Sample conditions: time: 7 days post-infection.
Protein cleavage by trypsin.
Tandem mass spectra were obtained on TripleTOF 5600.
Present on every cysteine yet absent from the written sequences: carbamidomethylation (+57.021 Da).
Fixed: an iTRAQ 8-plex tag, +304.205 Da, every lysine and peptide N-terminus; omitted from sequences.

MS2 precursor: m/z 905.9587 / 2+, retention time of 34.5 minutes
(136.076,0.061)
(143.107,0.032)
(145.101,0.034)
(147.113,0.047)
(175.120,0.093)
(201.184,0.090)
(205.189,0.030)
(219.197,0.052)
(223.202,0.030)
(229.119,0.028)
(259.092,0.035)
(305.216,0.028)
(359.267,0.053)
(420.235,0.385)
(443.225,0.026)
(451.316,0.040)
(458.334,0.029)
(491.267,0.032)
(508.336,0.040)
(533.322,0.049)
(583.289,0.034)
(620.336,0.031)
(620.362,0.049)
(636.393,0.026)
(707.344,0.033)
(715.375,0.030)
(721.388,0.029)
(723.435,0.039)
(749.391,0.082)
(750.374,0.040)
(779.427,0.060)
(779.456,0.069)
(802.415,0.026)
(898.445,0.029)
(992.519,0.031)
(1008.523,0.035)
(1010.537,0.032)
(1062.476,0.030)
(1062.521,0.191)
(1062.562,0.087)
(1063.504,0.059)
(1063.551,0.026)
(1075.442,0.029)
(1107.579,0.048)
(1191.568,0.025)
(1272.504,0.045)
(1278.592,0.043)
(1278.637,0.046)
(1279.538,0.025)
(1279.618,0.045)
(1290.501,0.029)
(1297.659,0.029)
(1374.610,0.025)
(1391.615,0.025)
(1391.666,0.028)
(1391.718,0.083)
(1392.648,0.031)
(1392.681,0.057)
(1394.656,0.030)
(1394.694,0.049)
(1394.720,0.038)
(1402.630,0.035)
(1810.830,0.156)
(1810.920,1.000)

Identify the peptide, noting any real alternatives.
DLSEPYSIYTYR
Assignment confidence: firm
Other possibilities: none close

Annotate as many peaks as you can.
* 175.120 = y1
* 715.375 = y5
* 802.415 = y6
* 1062.521 = y8
* 1191.568 = y9
* 1278.592 = y10
* 1391.666 = y11
* 420.235 = b1
* 533.322 = b2
* 620.362 = b3
* 749.391 = b4
* 1810.920 = p
* 136.076 = immonium Y

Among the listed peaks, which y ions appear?
y1, y5, y6, y8, y9, y10 and y11.

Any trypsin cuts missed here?
No missed cleavages.

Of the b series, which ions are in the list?
b1, b2, b3 and b4.

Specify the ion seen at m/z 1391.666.
For m/z 1391.666, the assignment is y11: the last 11 residues (LSEPYSIYTYR), charge 1+.